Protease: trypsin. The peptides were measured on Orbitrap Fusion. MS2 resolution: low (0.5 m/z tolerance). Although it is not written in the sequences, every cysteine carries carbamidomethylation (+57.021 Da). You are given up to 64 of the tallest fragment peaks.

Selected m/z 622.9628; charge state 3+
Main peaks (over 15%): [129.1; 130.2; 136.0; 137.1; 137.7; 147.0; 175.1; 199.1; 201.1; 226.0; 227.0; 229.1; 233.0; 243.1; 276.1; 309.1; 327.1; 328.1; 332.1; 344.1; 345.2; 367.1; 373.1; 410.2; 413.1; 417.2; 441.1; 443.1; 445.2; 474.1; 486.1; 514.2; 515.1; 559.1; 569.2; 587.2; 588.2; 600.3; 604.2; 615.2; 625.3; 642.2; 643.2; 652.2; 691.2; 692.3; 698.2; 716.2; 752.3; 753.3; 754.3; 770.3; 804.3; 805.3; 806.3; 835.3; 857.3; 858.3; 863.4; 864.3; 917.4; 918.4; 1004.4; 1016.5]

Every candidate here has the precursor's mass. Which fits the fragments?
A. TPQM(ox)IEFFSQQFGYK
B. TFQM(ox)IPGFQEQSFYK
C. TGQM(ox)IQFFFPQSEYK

TPQM(ox)IEFFSQQFGYK, labeled A. Matched b and y ions stand at 14 for A, 2 for B and 2 for C.

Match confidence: 99%
Peak identities:
imm Y	136.0
y1	147.0
b2	199.1
b3-H2O	309.1
b3	327.1
y3	367.1
b4	474.1
y4	514.2
b5-H2O	569.2
b5	587.2
b5 13C	588.2
b10-H2O^2	604.2
y5	642.2
b6-H2O	698.2
b6	716.2
y6-H2O	752.3
y6-NH3	753.3
y6-NH3 13C	754.3
y6	770.3
y13^2	835.3
y7	857.3
y7 13C	858.3
b7	863.4
b7 13C	864.3
y8	1004.4